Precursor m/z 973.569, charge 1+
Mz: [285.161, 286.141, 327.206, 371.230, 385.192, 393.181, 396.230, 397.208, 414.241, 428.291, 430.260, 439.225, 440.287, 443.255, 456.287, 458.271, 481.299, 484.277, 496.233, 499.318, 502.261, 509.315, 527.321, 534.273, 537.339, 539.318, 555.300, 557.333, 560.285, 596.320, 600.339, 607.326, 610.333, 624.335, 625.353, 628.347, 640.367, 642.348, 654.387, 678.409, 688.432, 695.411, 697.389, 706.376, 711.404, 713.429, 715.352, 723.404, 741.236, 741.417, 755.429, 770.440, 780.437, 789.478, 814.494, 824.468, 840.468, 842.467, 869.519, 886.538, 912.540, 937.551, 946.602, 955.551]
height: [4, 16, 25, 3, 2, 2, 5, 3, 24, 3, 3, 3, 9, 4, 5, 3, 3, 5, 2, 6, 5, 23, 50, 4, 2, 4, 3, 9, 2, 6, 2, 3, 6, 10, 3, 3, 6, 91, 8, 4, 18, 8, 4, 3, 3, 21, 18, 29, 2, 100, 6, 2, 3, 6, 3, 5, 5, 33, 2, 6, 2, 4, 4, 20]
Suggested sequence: SPTKLDVTL
Confidence: 0.99
Molecular formula: C43H76N10O15 | Theoretical neutral mass: 972.5492 Da | Intensity explained: 75% | Bond coverage: 8 of 8 | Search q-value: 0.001 | Taxon: Homo sapiens
Ion assignments: b3 286.141, PTK internal 327.206, b4-H2O 396.230, b4-NH3 397.208, b4 414.241, PTKL internal 440.287, KLDV internal 456.287, TKLD internal 458.271, b5-H2O 509.315, b5 527.321, b6-H2O 624.335, b6 642.348, PTKLDV internal 654.387, y6 688.432, a7 713.429, b7-H2O 723.404, b7 741.417, y7 789.478, b8-H2O 824.468, b8 842.467, y8 886.538, parent-H2O 955.551

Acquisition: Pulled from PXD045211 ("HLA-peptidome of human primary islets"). This sample is of Homo sapiens origin. The sample: material: pancreatic islets; clinical group: non-diabetic donor; treatment: none (untreated); extract: HLA class I-bound peptides (W6/32 immunoprecipitation). No protease was added before measurement. Analysis was carried out on timsTOF SCP.